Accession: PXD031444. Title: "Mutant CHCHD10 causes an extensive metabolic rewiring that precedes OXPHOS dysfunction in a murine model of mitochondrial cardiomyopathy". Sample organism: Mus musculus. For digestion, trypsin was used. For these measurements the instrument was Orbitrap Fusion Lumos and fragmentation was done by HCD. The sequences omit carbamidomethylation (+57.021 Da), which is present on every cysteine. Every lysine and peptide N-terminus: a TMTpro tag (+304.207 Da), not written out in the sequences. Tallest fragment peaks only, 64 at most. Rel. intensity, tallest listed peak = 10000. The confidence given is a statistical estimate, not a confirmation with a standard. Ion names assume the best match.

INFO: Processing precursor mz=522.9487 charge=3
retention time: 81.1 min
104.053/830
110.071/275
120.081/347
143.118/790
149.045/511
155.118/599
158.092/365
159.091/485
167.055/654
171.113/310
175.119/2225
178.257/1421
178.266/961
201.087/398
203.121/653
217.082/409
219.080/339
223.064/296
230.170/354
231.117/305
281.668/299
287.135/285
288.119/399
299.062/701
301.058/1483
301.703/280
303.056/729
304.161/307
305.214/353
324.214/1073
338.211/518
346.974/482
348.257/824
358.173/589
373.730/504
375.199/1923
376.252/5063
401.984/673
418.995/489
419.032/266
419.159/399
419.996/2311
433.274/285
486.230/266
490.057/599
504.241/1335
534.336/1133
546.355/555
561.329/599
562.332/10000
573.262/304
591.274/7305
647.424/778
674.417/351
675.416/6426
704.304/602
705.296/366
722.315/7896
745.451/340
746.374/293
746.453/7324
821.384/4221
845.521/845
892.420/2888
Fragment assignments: 175.119 [y1], 304.161 [y2], 375.199 [y3], 504.241 [y4], 591.274 [y5], 722.315 [y6], 821.384 [y7], 892.420 [y8], 376.252 [b1], 562.332 [b2], 675.416 [b3], 746.453 [b4], 845.521 [b5], 158.092 [y1-17], 287.135 [y2-17], 358.173 [y3-17], 486.230 [y4-18], 573.262 [y5-18], 704.304 [y6-18], 348.257 [a1], 534.336 [a2], 647.424 [a3], 143.118 [AV-28 internal], 171.113 [AV internal], 201.087 [EA internal], 203.121 [VM-28 internal], 217.082 [SE internal], 219.080 [MS internal], 231.117 [VM internal], 288.119 [SEA internal], 419.159 [MSEA internal], 104.053 [Imm-M], 159.091 [Imm-W], 305.214 [tag ion]
First choice: AWIAVMSEAER
Confidence: almost certain
Molecular formula: C63[13C]7H112N16[15N]2O20S; Explained intensity: 79%; Backbone bonds with an ion: 10 of 10; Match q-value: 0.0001; Source protein: Protein kinase C and casein kinase substrate in neurons protein 2 (Pacsin2, Q9WVE8); Protein positions: 82-92; Taxon: Mus musculus; Measured neutral mass: 1565.824 Da; Residues the ladder does not order: none